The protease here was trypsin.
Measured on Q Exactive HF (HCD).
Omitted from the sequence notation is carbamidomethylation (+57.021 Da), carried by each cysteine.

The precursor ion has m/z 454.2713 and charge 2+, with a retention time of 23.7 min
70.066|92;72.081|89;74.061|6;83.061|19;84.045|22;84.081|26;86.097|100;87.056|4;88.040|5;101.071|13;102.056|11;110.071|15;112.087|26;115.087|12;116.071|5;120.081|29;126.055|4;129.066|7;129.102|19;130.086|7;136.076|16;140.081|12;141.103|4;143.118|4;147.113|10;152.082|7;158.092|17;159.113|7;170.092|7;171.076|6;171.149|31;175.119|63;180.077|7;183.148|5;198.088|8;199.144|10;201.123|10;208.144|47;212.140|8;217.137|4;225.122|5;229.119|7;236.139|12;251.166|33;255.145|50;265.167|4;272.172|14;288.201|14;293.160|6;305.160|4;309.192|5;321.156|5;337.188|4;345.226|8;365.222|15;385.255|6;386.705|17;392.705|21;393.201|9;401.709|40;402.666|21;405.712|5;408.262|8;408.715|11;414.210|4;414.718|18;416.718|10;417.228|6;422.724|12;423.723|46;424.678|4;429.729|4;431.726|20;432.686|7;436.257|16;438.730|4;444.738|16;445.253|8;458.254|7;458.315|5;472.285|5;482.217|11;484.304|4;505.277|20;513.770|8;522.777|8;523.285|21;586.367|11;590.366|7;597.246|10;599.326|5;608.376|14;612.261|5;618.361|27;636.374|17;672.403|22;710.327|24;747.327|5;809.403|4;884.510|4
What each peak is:
m/z 175.12: y1+ +R
m/z 272.17: y2+ +P
m/z 385.26: y3+ +L
m/z 201.12: b2+ +SL
m/z 523.29: b5+ +QPP
m/z 636.37: b6+ +L
m/z 158.09: y1-NH3+
m/z 255.15: y2-NH3+
m/z 505.28: b5-H2O+
m/z 618.36: b6-H2O+
m/z 608.38: a6+
m/z 436.26: int LQPP
m/z 70.07: immonium P
m/z 84.05: immonium Q-NH3
m/z 86.10: immonium L/I
m/z 101.07: immonium Q
m/z 112.09: immonium R-NH3
Best match: SLQPPLPR (prob. 75%)
Observed mass: 906.528 Da